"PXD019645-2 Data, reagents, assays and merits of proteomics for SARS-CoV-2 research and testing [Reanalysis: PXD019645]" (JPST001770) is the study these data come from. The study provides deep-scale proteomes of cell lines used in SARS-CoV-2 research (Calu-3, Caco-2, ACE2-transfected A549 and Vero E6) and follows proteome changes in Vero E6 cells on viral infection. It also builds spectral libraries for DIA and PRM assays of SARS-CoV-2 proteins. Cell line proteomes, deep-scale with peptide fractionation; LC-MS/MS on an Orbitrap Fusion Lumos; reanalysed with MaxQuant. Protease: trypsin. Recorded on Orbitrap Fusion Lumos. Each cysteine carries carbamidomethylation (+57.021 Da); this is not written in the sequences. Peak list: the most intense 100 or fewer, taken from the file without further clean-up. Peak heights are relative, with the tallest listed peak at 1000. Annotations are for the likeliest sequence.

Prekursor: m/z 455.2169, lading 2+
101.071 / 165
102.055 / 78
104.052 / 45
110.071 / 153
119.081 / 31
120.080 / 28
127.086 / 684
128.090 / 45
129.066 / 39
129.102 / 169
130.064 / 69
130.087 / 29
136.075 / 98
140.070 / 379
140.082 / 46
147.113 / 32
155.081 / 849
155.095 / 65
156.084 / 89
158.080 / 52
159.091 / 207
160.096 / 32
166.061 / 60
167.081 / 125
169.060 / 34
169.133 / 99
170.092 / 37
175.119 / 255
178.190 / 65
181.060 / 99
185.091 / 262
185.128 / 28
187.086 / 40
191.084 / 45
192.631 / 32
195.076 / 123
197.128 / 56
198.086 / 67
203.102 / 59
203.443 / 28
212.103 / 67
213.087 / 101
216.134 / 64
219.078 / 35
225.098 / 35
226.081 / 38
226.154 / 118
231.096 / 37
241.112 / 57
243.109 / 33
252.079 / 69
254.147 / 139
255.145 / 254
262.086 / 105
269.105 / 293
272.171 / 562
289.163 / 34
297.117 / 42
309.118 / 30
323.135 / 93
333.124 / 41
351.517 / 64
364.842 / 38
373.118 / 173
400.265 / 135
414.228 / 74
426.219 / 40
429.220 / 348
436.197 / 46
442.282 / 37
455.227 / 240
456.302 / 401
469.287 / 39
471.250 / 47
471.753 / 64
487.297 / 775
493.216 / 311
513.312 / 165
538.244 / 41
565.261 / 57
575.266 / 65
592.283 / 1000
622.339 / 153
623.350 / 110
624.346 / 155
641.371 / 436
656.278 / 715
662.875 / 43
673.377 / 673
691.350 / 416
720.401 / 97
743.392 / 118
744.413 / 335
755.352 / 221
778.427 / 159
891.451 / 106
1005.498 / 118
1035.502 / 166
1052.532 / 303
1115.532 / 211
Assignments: 175.119 (y1 +R); 289.163 (y2 +N); 436.197 (y3 +M(ox)); 493.216 (y4 +G); 656.278 (y5 +Y); 755.352 (y6 +V); 155.081 (b2 +GP); 254.147 (b3 +V); 429.220 (y4-CH4SO); 592.283 (y5-CH4SO); 691.350 (y6-CH4SO); 127.086 (a2); 226.154 (a3); 104.052 (imm(M)); 136.075 (imm(Y)); 128.090 (a2 M+1); 156.084 (b2 M+1)
First choice: GPVYGM(ox)NR
Estimated confidence: 99%
Mods: oxidation on M6
Monoisotopic mass: 908.4174 Da
Intensity explained: 34%
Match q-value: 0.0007
Measured neutral mass: 908.419 Da
Order not fixed by the main ion series: G1-P2